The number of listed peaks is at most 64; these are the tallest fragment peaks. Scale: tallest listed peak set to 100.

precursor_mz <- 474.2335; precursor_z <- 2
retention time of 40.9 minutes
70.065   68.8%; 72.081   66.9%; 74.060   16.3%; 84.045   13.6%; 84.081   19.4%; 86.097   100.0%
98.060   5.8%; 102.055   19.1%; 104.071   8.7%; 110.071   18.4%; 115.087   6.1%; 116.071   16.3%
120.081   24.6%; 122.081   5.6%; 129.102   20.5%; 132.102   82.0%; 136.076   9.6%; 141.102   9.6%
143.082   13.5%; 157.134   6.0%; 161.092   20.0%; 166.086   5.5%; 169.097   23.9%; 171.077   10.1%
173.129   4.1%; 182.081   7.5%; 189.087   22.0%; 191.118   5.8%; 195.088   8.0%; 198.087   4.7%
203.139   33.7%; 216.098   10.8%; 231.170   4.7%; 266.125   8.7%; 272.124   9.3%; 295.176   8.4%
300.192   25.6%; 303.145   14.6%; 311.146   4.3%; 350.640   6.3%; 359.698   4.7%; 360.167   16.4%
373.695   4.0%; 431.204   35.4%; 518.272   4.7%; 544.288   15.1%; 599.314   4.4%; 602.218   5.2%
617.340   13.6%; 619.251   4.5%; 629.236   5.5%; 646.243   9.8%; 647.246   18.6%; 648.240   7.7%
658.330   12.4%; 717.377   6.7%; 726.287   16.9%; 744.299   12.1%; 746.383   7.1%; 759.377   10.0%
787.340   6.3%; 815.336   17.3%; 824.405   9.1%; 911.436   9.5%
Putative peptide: STTNIAGHF [99%]
Mods: none
Calculated mass: 946.4508 Da
Mass error: +1.7 ppm
Share of listed intensity explained: 33%
Organism: Homo sapiens
Order not shown by the fragments: S1-T2
Ions assigned: 86.10 -> immonium L/I, 431.20 -> y4, 120.08 -> immonium F, 189.09 -> b2, 161.09 -> a2, 110.07 -> immonium H, 360.17 -> y3, 74.06 -> immonium T, 544.29 -> y5, 303.15 -> y2, 658.33 -> y6, 171.08 -> b2-H2O, 759.38 -> y7, 272.12 -> b3-H2O, 266.13 -> internal AGH, 166.09 -> y1

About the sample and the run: The study covers Homo sapiens and Human immunodeficiency virus 1. Recorded for this sample: strain: CD4.221-C*12:02; material: B lymphoblastoid cells; treatment: HIV-1 NL4-3 PolV472A infection; genotype: virus Pol V472A mutant; time: 3 days post infection; extract: HLA class I peptides (W6/32 immunoprecipitation); fraction: odd fraction pool. Note that the peptides were measured with no protease digestion. Data were collected on Q Exactive HF.